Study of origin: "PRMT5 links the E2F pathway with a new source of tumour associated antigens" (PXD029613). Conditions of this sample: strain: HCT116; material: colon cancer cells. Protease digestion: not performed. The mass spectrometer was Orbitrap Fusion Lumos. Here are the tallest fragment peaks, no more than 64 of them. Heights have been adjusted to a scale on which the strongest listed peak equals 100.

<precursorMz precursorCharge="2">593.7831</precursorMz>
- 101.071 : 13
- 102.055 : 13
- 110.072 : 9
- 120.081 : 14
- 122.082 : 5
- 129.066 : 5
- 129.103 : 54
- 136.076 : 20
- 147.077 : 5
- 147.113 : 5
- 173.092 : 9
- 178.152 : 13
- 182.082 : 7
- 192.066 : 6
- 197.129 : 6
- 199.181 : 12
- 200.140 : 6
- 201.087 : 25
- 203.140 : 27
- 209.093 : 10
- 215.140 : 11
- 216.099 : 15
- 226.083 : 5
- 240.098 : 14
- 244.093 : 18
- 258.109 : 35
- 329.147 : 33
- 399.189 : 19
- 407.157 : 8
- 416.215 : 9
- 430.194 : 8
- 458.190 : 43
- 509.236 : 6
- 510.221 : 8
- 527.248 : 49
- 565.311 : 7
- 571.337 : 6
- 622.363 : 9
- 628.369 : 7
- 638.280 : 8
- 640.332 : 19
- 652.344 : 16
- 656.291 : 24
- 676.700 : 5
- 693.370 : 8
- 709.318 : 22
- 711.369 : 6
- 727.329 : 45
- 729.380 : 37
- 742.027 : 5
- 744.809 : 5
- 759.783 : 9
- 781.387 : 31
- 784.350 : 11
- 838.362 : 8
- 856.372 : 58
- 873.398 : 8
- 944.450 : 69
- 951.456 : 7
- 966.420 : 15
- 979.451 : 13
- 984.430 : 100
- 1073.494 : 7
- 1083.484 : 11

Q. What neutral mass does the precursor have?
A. 1185.552 Da. Working: subtract the proton mass 1.00728 from the m/z, then multiply by 2.

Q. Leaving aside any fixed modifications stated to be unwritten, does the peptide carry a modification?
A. Negative.

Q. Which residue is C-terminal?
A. Alanine, symbol A.

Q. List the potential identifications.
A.
- AEQEPTAEQLA (99%)

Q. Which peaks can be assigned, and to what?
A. y2 at 203.140, y7 at 729.380, b2 at 201.087, b3 at 329.147, b4 at 458.190, b6 at 656.291, b7 at 727.329, b8 at 856.372, b9 at 984.430, y7-H2O at 711.369, b6-H2O at 638.280, b7-H2O at 709.318, b8-H2O at 838.362, b9-H2O at 966.420, a2 at 173.092, a4 at 430.194, int. EQ-H2O at 240.098, int. EQ at 258.109, int. EPTA at 399.189, int. PTAEQ at 527.248, int. PTAEQL at 640.332, imm. Q at 101.071, imm. E at 102.055

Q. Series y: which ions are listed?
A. y2 and y7.

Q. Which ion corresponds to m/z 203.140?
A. The peak at m/z 203.140 belongs to y2, i.e. the last 2 residues (LA), charge 1+.